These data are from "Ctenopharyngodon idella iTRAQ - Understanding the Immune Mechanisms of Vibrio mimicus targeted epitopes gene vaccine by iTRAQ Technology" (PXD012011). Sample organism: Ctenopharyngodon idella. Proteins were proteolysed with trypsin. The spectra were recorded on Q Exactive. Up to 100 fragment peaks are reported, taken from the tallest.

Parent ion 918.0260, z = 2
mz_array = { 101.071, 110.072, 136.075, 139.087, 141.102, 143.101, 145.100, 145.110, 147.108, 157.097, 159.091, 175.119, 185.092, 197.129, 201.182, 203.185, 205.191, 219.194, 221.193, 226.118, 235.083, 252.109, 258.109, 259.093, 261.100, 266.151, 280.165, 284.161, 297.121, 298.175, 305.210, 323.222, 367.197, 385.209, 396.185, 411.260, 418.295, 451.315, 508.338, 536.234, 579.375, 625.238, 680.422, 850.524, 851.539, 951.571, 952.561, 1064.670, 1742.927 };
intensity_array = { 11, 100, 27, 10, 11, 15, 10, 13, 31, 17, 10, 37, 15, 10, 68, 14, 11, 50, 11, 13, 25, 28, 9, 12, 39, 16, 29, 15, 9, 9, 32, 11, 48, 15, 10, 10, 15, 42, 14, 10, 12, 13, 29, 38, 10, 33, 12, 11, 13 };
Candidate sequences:
1. SPVTLSGEITGLTAGK(+304.21) | 99%
Mods: an iTRAQ 8-plex tag on K16
Calculated mass: 1834.0354 Da
Share of listed intensity explained: 37%
Cleavages seen: 10 of 15
Protein: Superoxide dismutase [Cu-Zn] (sod1, D5LGN8)
Protein positions: 28-43
Organism: Ctenopharyngodon idella
Measured neutral mass: 1834.037 Da
Order taken from the database: S1-P2, L5-E8, G11-L12
Assigned peaks: 157.097: a2, 185.092: b2, 266.151: b3-18, 280.165: internal PVT-18, 284.161: b3, 298.175: internal PVT, 305.210: tag ion, 367.197: b4-18, 385.209: b4, 411.260: internal PVTL, 451.315: y1, 508.338: y2, 579.375: y3, 680.422: y4, 850.524: y6, 951.571: y7, 1064.670: y8